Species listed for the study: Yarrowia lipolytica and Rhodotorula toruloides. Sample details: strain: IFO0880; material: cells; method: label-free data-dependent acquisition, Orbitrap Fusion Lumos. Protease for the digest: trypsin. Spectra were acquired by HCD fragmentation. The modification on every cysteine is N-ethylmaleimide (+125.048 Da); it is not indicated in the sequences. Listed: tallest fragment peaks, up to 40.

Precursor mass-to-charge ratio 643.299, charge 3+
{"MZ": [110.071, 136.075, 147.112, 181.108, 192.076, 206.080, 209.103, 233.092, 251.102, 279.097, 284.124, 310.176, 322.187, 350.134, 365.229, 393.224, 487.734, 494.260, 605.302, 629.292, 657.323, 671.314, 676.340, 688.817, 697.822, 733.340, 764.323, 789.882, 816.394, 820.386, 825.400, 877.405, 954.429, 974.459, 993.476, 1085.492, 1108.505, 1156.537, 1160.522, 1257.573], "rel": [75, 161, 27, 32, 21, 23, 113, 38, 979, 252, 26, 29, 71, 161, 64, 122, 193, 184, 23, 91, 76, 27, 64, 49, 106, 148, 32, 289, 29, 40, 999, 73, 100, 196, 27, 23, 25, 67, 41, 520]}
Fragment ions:
* 147.112 = y1
* 310.176 = y2
* 494.260 = y4
* 657.323 = y5
* 820.386 = y6
* 877.405 = y7
* 974.459 = y8
* 487.734 = y8++
* 1160.522 = y10
* 1257.573 = y11
* 629.292 = y11++
* 697.822 = y12++
* 733.340 = y13++
* 789.882 = y14++
* 279.097 = b2
* 350.134 = b3
* 671.314 = b6
* 954.429 = b9
* 1108.505 = b11
* 1085.492 = y9-H2O
* 688.817 = y12-H2O++
* 816.394 = y15-H2O++
* 251.102 = a2
* 181.108 = int AH-CO
* 209.103 = int AH
* 284.124 = int PGE
* 322.187 = int IAH
* 393.224 = int AIAH
* 110.071 = Imm-H
* 136.075 = Imm-Y
Peptide: DYAIAHPGEPGYYPSYK
ID confidence: 99%
Monoisotopic mass: 1926.8788 Da
Share of listed intensity explained: 76%